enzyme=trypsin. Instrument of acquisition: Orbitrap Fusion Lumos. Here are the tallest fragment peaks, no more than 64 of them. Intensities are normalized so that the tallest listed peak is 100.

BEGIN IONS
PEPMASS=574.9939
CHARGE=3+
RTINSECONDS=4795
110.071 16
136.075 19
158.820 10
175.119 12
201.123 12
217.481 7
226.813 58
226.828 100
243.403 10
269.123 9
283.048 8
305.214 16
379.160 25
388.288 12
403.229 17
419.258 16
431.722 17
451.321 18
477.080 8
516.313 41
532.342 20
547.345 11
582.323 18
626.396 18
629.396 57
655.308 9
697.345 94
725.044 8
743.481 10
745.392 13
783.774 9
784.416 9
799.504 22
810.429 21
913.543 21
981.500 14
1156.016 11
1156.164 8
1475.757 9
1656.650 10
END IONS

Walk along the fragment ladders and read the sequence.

The precursor, m/z 574.9939 with charge state 3+, has neutral mass 1721.960 Da.

y ladder (C-terminus first), start = water + proton (19.018):
y1 175.119: +156.101 = R
y3 403.229: +228.110 = a gap consistent with D + L/I, or E + V, or M + P
y4 516.313: +113.084 = L/I
y5 629.396: +113.083 = L/I
y7 799.504: +170.108 = a gap consistent with A + V, or G + L/I
y8 913.543: +114.039 = N
Taking the last y ion from MH+ leaves 809.42 = a gap, not read here

b-ion ladder, read starting at the N-terminus, from a single proton (1.007):
b(n) 419.258: +418.251 = a mass that would fit N, or G + G, after taking off the terminal +304.21
b(n) 582.323: +163.065 = Y
b(n) 697.345: +115.022 = D
b(n) 810.429: +113.084 = L/I
b(n) 981.500: +171.071 = a gap consistent with G + N

Between the cleavages of b 981.500 and y 799.504, by the precursor mass: 57.03 = G
Between the cleavages of b 981.500 and y 629.396, by the precursor mass: 113.08 = L/I

So far the sequence reads [gap 418.251]YDLNGLLL[gap 228.110]R, with masses in place of the unread parts. L is written for L/I.

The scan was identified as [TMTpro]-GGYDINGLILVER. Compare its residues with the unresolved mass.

- [TMTpro]-GG: calculated 418.250, observed 418.251
- VE: calculated 228.111, observed 228.110
Total: 1721.964 Da calculated, 1721.960 Da from the precursor.

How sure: confident, 99%
Ions assigned: 697.35 b4 | 629.40 y5 | 516.31 y4 | 799.50 y7 | 913.54 y8 | 810.43 b5 | 136.08 imm(Y) | 582.32 b3 | 403.23 y3 | 305.21 tag ion | 419.26 b2 | 981.50 b7 | 175.12 y1